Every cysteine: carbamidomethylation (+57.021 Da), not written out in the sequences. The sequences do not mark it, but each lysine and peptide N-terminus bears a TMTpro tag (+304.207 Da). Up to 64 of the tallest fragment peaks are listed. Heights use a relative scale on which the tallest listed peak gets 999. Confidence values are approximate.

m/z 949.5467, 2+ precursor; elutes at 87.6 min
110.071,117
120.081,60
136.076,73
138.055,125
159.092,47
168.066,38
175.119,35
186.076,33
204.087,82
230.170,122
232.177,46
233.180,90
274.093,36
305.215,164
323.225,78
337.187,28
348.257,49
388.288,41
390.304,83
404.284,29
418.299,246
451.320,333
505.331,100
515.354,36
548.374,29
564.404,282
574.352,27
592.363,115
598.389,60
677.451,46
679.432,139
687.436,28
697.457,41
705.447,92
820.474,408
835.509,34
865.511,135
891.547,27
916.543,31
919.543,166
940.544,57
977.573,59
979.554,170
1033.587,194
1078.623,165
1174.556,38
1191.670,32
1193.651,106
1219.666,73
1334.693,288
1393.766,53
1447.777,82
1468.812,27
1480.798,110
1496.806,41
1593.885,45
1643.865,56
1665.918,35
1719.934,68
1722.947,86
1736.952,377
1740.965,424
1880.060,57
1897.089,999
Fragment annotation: 451.320 y1 +K; 564.404 y2 +L; 679.432 y3 +D; 865.511 y4 +W; 979.554 y5 +N; 1078.623 y6 +V; 1193.651 y7 +D; 1393.766 y9 +SI; 1480.798 y10 +S; 418.299 b1 +L; 505.331 b2 +S; 592.363 b3 +S; 705.447 b4 +I; 820.474 b5 +D; 919.543 b6 +V; 1033.587 b7 +N; 1219.666 b8 +W; 1334.693 b9 +D; 1447.777 b10 +L; 574.352 b3-H2O; 687.436 b4-H2O; 390.304 a1; 677.451 a4; 891.547 a6; 1191.670 a8; 940.544 precursor-H2O^2; 159.092 immonium W; 305.215 tag ion
Possible identities: {"LSSIDVNWDLK": 0.99}
Formula: C74[13C]14H142N16[15N]4O25; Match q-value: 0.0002; Order not fixed by the main ion series: none

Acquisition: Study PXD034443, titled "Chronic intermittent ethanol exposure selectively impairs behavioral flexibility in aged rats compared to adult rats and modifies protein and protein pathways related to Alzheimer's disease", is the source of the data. Sample from Rattus norvegicus. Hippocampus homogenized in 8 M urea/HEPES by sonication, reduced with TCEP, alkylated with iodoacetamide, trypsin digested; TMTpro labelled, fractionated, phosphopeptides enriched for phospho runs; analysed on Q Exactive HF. Sample conditions: material: hippocampus; time: aged (70 weeks old at start); tmt mix: ethanol gavage and water gavage rats; fraction: 9. Enzyme: trypsin. Acquisition instrument: Q Exactive HF.